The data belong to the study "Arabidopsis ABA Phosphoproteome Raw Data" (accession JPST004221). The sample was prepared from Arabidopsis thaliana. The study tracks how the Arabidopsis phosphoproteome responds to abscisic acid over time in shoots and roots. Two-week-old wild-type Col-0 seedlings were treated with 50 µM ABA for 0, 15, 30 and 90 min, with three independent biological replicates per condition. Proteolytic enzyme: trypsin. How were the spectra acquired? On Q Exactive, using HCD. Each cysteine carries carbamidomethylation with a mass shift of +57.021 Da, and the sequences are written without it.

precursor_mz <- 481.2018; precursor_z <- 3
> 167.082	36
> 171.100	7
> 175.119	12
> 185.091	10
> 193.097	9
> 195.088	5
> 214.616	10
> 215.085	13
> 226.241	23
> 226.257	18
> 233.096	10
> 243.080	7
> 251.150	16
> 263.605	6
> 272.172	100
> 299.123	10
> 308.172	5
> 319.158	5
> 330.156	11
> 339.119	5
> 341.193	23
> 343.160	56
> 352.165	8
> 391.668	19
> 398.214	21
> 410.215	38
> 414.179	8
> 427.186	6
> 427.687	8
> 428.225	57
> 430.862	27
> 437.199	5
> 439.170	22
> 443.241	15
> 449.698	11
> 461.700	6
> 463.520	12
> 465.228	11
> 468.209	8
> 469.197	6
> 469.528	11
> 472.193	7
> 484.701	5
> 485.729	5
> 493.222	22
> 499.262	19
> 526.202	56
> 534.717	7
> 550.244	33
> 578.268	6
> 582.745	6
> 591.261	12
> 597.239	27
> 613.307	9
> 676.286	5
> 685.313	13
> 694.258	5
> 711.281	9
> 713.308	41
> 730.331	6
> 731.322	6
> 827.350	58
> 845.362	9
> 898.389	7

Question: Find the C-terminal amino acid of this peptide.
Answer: Arginine, i.e. R.

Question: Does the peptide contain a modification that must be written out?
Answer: Yes. The peptide carries the following: phosphorylation on S10.

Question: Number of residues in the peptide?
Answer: Residues: 12.

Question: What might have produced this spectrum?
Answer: EMLHGYNASS(ph)PR
Match confidence: near certain, 99%

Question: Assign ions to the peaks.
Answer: y3-H3PO4 2+ = 171.10, y1 = 175.12, int. HG = 195.09, y4-H3PO4 2+ = 214.62, a2 = 233.10, b2-H2O = 243.08, int. LH = 251.15, y4 2+ = 263.61, y2 = 272.17, y5 2+ = 299.12, int. LHG = 308.17, y3-H3PO4 = 341.19, b7-H2O 2+ = 414.18, y4-H3PO4 = 428.23, y3 = 439.17, b8-H2O 2+ = 449.70, int. HGYN = 472.19, y9-H3PO4 2+ = 485.73, b4-H2O = 493.22, y5-H3PO4 = 499.26, y4 = 526.20, y9 2+ = 534.72, b5-H2O = 550.24, y10-NH3 2+ = 582.75, y10 2+ = 591.26, y5 = 597.24, y6-H3PO4 = 613.31, y6-NH3 = 694.26, y6 = 711.28, b6-H2O = 713.31, b6 = 731.32, b7-H2O = 827.35, b7 = 845.36, b8-H2O = 898.39

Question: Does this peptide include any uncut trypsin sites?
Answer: Count: 0.

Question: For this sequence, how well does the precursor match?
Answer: The calculated value is m/z 481.2025, and the resulting error is -1.5 ppm.

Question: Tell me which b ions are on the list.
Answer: b6 and b7.

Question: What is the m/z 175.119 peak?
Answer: The ion at m/z 175.119 is y1, corresponding to the last residue (R), charge 1+.